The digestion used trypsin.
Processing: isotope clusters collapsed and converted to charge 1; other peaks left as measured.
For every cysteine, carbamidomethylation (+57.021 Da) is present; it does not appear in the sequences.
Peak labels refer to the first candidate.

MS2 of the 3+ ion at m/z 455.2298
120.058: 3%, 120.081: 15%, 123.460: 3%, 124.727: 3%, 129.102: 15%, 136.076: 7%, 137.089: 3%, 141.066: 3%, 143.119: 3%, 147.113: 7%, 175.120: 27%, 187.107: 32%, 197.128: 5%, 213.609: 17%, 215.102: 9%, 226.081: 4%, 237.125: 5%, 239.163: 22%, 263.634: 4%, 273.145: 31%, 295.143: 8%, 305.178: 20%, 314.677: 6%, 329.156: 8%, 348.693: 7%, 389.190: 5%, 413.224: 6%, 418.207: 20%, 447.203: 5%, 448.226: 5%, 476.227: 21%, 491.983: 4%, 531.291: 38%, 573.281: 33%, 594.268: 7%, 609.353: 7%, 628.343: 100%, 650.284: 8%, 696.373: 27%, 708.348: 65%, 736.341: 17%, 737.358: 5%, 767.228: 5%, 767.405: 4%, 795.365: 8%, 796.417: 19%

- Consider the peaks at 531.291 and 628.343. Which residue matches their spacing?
  gap=97.052; residue=proline (P); residue mass=97.053

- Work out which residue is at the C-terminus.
  R, that is, arginine.

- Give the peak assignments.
  175.120 (y1), 418.207 (y3), 531.291 (y4), 628.343 (y5), 314.677 (y5++), 329.156 (b3), 476.227 (b4), 573.281 (b5), 736.341 (b6), 708.348 (a6), 120.081 (F immonium), 136.076 (Y immonium)

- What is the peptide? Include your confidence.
  GDRFPYPLQDR 99%

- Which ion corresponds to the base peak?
  The peak at m/z 628.343 is the ion y5, which here means the last 5 residues (PLQDR), charge 1+.

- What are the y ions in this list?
  y1, y3, y4 and y5.